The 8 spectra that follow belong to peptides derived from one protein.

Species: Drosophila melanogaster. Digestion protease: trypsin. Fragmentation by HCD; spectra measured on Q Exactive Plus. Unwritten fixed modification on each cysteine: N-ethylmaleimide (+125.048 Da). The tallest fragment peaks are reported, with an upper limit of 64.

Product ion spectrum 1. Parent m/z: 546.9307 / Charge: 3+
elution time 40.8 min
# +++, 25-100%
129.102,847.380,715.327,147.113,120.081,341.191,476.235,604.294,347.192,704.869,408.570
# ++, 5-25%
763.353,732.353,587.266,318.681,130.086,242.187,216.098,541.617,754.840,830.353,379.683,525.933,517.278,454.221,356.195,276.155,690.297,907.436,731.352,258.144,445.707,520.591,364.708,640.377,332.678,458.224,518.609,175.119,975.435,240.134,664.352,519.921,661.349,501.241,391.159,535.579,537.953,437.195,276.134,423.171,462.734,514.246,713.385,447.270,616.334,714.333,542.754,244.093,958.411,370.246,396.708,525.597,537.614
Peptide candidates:
#1 LKQM[+15.9949]FQDQQEAEK (0.99)
Ion assignments: y1-18 = 129.102, y7 = 847.380, y6-17 = 715.327, y1 = 147.113, imm(F) = 120.081, y4 = 476.235, y5 = 604.294, y3 = 347.192, y12(2+) = 763.353, y6 = 732.353, y5-17 = 587.266, y1-17 = 130.086, b2 = 242.187, int QD-28 = 216.098, y12-17(2+) = 754.840, y7-17 = 830.353, prec-64(3+) iso1 = 525.933, b4 = 517.278, b7(2+) = 454.221, y2 = 276.155, y11-18(2+) = 690.297, b7 = 907.436, y12-64(2+) = 731.352, y2-18 = 258.144, b7-17(2+) = 445.707, b5(2+) = 332.678, y4-18 = 458.224, y8 = 975.435, b5 = 664.352, int FQD = 391.159, int FQ = 276.134, int QM[+15.9949]F = 423.171, int QD = 244.093, y8-17 = 958.411, b3 = 370.246, b6(2+) = 396.708, prec-64(3+) = 525.597

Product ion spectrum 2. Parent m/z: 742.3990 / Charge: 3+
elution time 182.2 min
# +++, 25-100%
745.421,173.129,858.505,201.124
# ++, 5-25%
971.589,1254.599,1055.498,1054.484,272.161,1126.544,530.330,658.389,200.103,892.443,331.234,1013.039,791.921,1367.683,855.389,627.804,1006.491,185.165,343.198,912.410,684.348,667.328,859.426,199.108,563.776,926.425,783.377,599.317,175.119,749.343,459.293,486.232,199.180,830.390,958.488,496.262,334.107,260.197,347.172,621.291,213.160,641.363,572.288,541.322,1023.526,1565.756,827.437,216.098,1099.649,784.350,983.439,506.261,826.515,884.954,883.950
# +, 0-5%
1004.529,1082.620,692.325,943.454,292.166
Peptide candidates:
#1 SIAAYKEEYAQLISQAQAIK (0.99)
Ion assignments: y7 = 745.421, a2 = 173.129, y8 = 858.505, b2 = 201.124, y9 = 971.589, b11 = 1254.599, b9 = 1055.498, b3 = 272.161, b10 = 1126.544, y5 = 530.330, y6 = 658.389, int AQ = 200.103, b8 = 892.443, y3 = 331.234, y18(2+) = 1013.039, b12 = 1367.683, b11(2+) = 627.804, b4 = 343.198, b12(2+) = 684.348, b10(2+) = 563.776, y4 = 459.293, y2 = 260.197, y6-17 = 641.363, y10-18(2+) = 541.322, int SQ = 216.098, y10 = 1099.649, b5 = 506.261, b16(2+) = 883.950, y18-17(2+) = 1004.529, y10-17 = 1082.620, int YK = 292.166

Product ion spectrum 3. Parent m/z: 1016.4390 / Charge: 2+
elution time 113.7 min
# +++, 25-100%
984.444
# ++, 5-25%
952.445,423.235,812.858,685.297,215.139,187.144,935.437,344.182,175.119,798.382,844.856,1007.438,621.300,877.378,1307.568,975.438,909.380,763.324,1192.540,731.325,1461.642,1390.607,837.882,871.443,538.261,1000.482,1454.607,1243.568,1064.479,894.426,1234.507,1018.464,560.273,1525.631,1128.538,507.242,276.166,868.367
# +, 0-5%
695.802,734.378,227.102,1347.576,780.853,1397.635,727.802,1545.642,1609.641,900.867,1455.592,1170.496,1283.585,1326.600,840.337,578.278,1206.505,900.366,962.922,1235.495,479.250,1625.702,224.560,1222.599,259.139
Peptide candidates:
#1 TLEYAM[+15.9949]DQEHIM[+15.9949]DFTR (0.99)
Ion assignments: prec-64(2+) = 984.444, y3 = 423.235, y13-64(2+) = 812.858, y5 = 685.297, b2 = 215.139, a2 = 187.144, y7 = 935.437, b3 = 344.182, y1 = 175.119, y6 = 798.382, y13(2+) = 844.856, prec-18(2+) = 1007.438, y5-64 = 621.300, y14-64(2+) = 877.378, y10 = 1307.568, y14(2+) = 909.380, y12(2+) = 763.324, y9 = 1192.540, y12-64(2+) = 731.325, y12-64 = 1461.642, y11-64 = 1390.607, y7-64 = 871.443, y4 = 538.261, y8-64 = 1000.482, y11 = 1454.607, y10-64 = 1243.568, y8 = 1064.479, b10 = 1234.507, b5-18 = 560.273, y12 = 1525.631, y9-64 = 1128.538, b4 = 507.242, y2 = 276.166, y11-64(2+) = 695.802, y6-64 = 734.378, b11 = 1347.576, y11(2+) = 727.802, b13-64 = 1545.642, b13 = 1609.641, y14-17(2+) = 900.867, b11-64 = 1283.585, b7 = 840.337, b5 = 578.278, a10 = 1206.505, y14-18(2+) = 900.366, a4 = 479.250, y2-17 = 259.139

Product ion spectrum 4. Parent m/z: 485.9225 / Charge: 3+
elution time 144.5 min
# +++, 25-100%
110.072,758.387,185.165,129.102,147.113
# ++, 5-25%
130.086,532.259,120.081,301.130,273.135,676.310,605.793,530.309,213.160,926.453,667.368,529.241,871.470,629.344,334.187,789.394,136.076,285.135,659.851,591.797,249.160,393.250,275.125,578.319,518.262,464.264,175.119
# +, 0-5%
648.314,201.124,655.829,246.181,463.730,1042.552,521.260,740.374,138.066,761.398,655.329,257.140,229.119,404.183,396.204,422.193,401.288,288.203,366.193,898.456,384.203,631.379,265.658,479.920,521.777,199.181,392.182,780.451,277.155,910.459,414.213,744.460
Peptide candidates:
#1 HYLDFIHHFVK (0.99)
Ion assignments: imm(H) = 110.072, y1-18 = 129.102, y1 = 147.113, y1-17 = 130.086, b8(2+) = 532.259, imm(F) = 120.081, b2 = 301.130, a2 = 273.135, b5 = 676.310, b9(2+) = 605.793, y4 = 530.309, b7 = 926.453, y5 = 667.368, b4 = 529.241, y5(2+) = 334.187, b6 = 789.394, imm(Y) = 136.076, int HF = 285.135, y10(2+) = 659.851, int YL-28 = 249.160, y3 = 393.250, int HH = 275.125, y9(2+) = 578.319, y7(2+) = 464.264, a5 = 648.314, int LD-28 = 201.124, b10(2+) iso1 = 655.829, y2 = 246.181, b7(2+) = 463.730, y8 = 1042.552, int HHFV = 521.260, a6 = 761.398, b10(2+) = 655.329, int HF-28 = 257.140, int LD = 229.119, b3-18 = 396.204, int HHF = 422.193, a7 = 898.456, int HFV = 384.203, y4(2+) = 265.658, prec-18(3+) = 479.920, y8(2+) = 521.777, int YLD = 392.182, y6 = 780.451, int YL = 277.155, b3 = 414.213

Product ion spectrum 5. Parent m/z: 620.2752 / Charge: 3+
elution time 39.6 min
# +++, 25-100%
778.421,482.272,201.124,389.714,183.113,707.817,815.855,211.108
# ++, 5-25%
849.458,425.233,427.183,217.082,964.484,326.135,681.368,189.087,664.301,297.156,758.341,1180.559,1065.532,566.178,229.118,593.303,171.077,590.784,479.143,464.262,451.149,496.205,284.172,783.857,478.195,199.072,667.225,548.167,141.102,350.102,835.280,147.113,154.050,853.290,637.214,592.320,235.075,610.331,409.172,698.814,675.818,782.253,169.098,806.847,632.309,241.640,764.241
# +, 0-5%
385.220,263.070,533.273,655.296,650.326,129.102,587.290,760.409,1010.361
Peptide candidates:
#1 EVDTSM[+15.9949]DTDAPAQPTHK (0.99)
Ion assignments: y7 = 778.421, y4 = 482.272, a2 = 201.124, y7(2+) = 389.714, y13(2+) = 707.817, y15(2+) = 815.855, b2-18 = 211.108, y8 = 849.458, y8(2+) = 425.233, b4-18 = 427.183, int DT = 217.082, y9 = 964.484, b3-18 = 326.135, y6 = 681.368, int TS = 189.087, y12(2+) = 664.301, y5-17(2+) = 297.156, y14(2+) = 758.341, y11 = 1180.559, y10 = 1065.532, b2 = 229.118, y5-17 = 593.303, int TS-18 = 171.077, y11(2+) = 590.784, int M[+15.9949]DTD = 479.143, y4-18 = 464.262, int DTSM[+15.9949] = 451.149, y2 = 284.172, y15-64(2+) = 783.857, int DT-18 = 199.072, int AP-28 = 141.102, int SM[+15.9949]D = 350.102, y1 = 147.113, y5-18 = 592.320, int SM[+15.9949] = 235.075, y5 = 610.331, y13-18(2+) = 698.814, y13-64(2+) = 675.818, int AP = 169.098, y15-18(2+) = 806.847, y4(2+) = 241.640, y3 = 385.220, int M[+15.9949]D = 263.070, y10(2+) = 533.273, y12-18(2+) = 655.296, y1-18 = 129.102, y7-18 = 760.409, b9 = 1010.361

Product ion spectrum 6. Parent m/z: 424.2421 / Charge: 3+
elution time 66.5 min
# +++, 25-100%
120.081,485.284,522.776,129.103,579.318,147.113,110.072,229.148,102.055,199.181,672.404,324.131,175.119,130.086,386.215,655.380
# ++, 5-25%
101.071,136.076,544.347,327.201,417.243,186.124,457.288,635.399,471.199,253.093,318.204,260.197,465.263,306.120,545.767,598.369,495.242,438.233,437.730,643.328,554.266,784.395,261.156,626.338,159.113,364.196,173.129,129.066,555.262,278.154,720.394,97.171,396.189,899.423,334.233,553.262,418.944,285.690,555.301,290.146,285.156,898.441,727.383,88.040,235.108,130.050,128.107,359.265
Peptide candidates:
#1 IIDNVRGEINK (0.99)
Ion assignments: y9(2+) = 522.776, y1-18 = 129.103, y10(2+) = 579.318, y1 = 147.113, imm(E) = 102.055, a2 = 199.181, y1-17 = 130.086, y8(2+) = 465.263, b4-18 = 438.233, y2 = 261.156, imm(D) = 88.040
Another precursor seems to contribute: TRQVIQNAVIK, charge 3, m/z 423.93; its peaks: y2 = 260.197, y3 = 359.265, b3 = 386.215, b4 = 485.284, y5 = 544.347, b5 = 598.369, y6 = 672.404

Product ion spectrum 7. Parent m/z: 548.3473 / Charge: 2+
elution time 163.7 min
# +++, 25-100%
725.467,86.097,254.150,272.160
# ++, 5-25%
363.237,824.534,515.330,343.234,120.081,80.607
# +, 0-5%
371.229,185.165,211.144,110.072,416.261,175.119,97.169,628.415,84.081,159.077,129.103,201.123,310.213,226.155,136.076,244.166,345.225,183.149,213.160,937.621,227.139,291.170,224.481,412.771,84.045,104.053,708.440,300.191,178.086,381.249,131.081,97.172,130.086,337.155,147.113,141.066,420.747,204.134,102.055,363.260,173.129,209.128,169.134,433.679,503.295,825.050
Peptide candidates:
#1 ASIVPLVAGLR (0.99)
Ion assignments: y7 = 725.467, imm(L/I) = 86.097, b3-18 = 254.150, b3 = 272.160, y7(2+) = 363.237, y8 = 824.534, y5 = 515.330, a4 = 343.234, b4 = 371.229, int IV-28 = 185.165, int PL = 211.144, y4 = 416.261, y1 = 175.119, y6 = 628.415, b2 = 159.077, int SI = 201.123, int IVP = 310.213, a3 = 244.166, y3 = 345.225, int PL-28 = 183.149, int IV = 213.160, y9 = 937.621, y8(2+) = 412.771, y7-17 = 708.440, int SIV = 300.191, int PLVA = 381.249, a2 = 131.081, b2-18 = 141.066, int SI-28 = 173.129

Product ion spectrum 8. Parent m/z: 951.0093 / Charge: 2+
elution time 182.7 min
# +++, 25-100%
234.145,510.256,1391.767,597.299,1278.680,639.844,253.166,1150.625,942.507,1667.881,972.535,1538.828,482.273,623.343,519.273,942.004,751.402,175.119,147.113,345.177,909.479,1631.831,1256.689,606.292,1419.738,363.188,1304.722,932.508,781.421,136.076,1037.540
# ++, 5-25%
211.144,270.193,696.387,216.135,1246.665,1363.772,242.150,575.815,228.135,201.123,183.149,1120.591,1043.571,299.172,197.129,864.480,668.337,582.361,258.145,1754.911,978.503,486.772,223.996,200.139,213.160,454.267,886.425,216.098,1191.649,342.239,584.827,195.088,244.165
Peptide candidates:
#1 IRPDDALQQLQIFESK (0.99)
Ion assignments: y2 = 234.145, y4 = 510.256, b12 = 1391.767, b5 = 597.299, b11 = 1278.680, b11(2+) = 639.844, b2-17 = 253.166, b10 = 1150.625, prec-17(2+) = 942.507, b14 = 1667.881, b13 = 1538.828, b4 = 482.273, y5 = 623.343, b9(2+) = 519.273, prec-18(2+) = 942.004, y6 = 751.402, y1 = 147.113, y3-18 = 345.177, b8 = 909.479, y14 = 1631.831, y12 = 1419.738, y3 = 363.188, y11 = 1304.722, b7 = 781.421, b9 = 1037.540, b2 = 270.193, b12(2+) = 696.387, y2-18 = 216.135, a12 = 1363.772, int LQ = 242.150, b10(2+) = 575.815, y7 = 864.480, b6 = 668.337, b15 = 1754.911

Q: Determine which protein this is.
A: Dynein heavy chain, cytoplasmic (Dhc64C, P37276).